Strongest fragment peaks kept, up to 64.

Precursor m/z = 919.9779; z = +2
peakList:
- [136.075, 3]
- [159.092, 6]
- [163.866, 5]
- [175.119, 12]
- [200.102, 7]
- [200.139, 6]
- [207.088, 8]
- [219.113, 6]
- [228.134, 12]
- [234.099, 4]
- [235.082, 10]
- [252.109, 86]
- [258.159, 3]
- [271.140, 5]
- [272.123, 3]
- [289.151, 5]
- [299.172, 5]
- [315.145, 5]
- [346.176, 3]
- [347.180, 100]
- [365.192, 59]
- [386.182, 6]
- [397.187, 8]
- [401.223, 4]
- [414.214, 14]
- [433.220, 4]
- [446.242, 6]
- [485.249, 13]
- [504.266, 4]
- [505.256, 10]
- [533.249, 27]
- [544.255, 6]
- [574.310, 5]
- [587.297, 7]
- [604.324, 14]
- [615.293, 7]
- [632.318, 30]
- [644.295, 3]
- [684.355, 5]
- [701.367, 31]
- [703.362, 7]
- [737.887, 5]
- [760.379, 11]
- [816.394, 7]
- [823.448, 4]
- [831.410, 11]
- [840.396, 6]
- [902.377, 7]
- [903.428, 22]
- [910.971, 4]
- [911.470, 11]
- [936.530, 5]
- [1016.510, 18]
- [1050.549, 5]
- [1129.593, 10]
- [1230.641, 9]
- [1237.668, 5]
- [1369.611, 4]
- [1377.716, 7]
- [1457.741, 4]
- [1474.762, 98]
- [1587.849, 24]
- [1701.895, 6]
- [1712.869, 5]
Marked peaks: 175.119 is y1, 701.367 is y6, 816.394 is y7, 903.428 is y8, 1016.510 is y9, 1129.593 is y10, 1230.641 is y11, 1377.716 is y12, 1474.762 is y13, 737.887 is y13^2+, 1587.849 is y14, 1701.895 is y15, 252.109 is b2, 365.192 is b3, 823.448 is b7, 936.530 is b8, 1457.741 is y13-17, 234.099 is b2-18, 235.082 is b2-17, 347.180 is b3-18, 910.971 is precursor-18^2+, 911.470 is precursor-17^2+, 200.139 is internal NL-28, 228.134 is internal NL, 346.176 is internal PFT
Sequences that fit:
1. HNLPFTLLSDQGNQVR (confidence 99%)
Modified residues: none
Bond coverage: 11 of 15
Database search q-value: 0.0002
Stretches of unproven order: Q11-V15

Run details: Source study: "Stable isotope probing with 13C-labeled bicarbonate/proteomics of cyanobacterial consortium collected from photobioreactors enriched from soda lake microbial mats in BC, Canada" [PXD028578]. The sample was obtained from Phormidium sp. OSCR. Sample conditions: material: cell pellet; treatment: 13C-bicarbonate (2% 13C); setting: stirred photobioreactor, 16:8 h light:dark. The digest was prepared with trypsin. The instrument in this experiment was Q Exactive; ions were fragmented by HCD.